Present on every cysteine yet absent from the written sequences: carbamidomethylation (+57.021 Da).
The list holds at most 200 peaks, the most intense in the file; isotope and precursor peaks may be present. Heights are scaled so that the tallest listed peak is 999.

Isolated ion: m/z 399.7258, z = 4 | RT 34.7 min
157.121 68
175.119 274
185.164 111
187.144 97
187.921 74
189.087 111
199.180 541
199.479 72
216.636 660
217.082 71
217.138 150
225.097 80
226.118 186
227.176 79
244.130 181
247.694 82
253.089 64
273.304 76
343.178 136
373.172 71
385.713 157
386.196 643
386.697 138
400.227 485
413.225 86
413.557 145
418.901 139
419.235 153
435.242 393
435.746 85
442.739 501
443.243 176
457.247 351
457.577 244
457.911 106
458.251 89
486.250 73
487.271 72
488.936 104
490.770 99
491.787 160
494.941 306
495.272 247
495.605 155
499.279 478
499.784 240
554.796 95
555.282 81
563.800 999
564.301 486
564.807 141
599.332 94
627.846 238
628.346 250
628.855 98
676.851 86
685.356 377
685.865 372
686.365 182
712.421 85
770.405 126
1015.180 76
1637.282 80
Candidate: LIDKEIISHDTRR, 99%
Formula: C68H118N22O22
Bond coverage: 9 of 12
Explained peaks:
175.119  y(1)
189.087  int(DT-CO)
199.180  a(2)
216.636  y(3)²⁺
217.082  int(DT)
217.138  y(3)²⁺ isotope
225.097  int(SH)
227.176  b(2)
244.130  int(DK)
373.172  int(DKE)
386.196  y(6)²⁺
386.697  y(6)²⁺ isotope
418.901  y(10)³⁺
419.235  y(10)³⁺ isotope
442.739  y(7)²⁺
443.243  y(7)²⁺ isotope
457.247  y(11)³⁺
490.770  y(8)-NH3²⁺
494.941  y(12)³⁺
495.272  y(12)³⁺ isotope
495.605  y(12)³⁺ 2nd isotope
499.279  y(8)²⁺
499.784  y(8)²⁺ isotope
554.796  y(9)-H2O²⁺
555.282  y(9)-NH3²⁺
563.800  y(9)²⁺
564.301  y(9)²⁺ isotope
564.807  y(9)²⁺ 2nd isotope
599.332  b(5)
627.846  y(10)²⁺
628.346  y(10)²⁺ isotope
676.851  y(11)-NH3²⁺
685.356  y(11)²⁺
712.421  b(6)

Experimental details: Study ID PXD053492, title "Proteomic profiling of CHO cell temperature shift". Sample organism: Cricetulus griseus. Conditions of this sample: strain: CHO-K1 (monoclonal antibody producing); material: cells; medium: SFM-II; treatment: temperature shift to 31 °C. Protease: trypsin. Peptides were fragmented with HCD and the spectra were recorded on Orbitrap Eclipse.